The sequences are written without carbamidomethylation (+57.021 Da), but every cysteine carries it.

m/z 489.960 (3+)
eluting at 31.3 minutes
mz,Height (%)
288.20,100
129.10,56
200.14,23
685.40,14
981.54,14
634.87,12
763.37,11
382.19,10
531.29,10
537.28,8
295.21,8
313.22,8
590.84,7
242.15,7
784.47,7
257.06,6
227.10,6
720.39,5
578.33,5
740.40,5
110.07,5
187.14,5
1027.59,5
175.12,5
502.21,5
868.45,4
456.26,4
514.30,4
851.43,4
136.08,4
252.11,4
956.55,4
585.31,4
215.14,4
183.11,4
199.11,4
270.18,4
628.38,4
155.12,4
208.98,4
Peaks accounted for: 175.12 -> y1 +R | 288.20 -> y2 +L | 628.38 -> y5 +PKD | 685.40 -> y6 +G | 784.47 -> y7 +V | 956.55 -> y9 +TA | 1027.59 -> y10 +A | 514.30 -> y10^2+ | 578.33 -> y11^2+ +Q | 634.87 -> y12^2+ +L | 200.14 -> b2 +AK | 313.22 -> b3 +L | 590.84 -> b12^2+ | 183.11 -> b2-NH3 | 295.21 -> b3-H2O | 242.15 -> int. LQ
Best candidate: AKLQATAVGPKDLR (0.99)
Formula: C64H114N20O19 | Theoretical neutral mass: 1466.8569 Da | Cleavages seen: 9 of 13 | From protein: Amyloid beta precursor protein binding family B member 1 (APBB1, O00213) | Protein positions: 38-51 | Organism: Homo sapiens

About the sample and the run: Source species: Homo sapiens. Fragmentation mode: HCD.